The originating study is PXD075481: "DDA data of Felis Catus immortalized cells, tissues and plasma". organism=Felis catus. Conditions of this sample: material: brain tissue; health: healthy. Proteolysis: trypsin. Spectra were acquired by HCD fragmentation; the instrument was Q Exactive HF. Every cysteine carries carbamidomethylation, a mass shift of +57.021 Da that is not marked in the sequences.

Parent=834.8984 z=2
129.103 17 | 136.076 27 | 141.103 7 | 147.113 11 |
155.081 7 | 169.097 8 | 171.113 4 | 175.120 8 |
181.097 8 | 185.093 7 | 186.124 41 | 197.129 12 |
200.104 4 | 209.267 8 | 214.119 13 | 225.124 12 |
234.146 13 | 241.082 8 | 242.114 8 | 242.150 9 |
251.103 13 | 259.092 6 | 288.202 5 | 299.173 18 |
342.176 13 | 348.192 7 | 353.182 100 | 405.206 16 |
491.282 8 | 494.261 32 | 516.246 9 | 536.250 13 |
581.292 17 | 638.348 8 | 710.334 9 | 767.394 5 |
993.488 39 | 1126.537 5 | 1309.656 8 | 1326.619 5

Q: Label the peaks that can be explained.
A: 129.103: y(1)-H2O, 136.076: imm Y, 147.113: y(1), 185.093: int(PS), 197.129: a(2), 225.124: b(2), 234.146: y(2), 242.150: int(LQ), 251.103: int(YS), 353.182: b(3), 405.206: y(7)(2+), 494.261: y(4), 516.246: b(4), 581.292: y(5), 710.334: y(6), 993.488: y(9)

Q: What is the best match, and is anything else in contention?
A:
#1 [-17.0265]-QLQYCPSVESPYSK (confidence 90%)

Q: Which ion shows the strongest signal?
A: The identity of the m/z 353.182 peak is b(3): the first 3 residues (QLQ), charge 1+.

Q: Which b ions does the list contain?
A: b2, b3 and b4.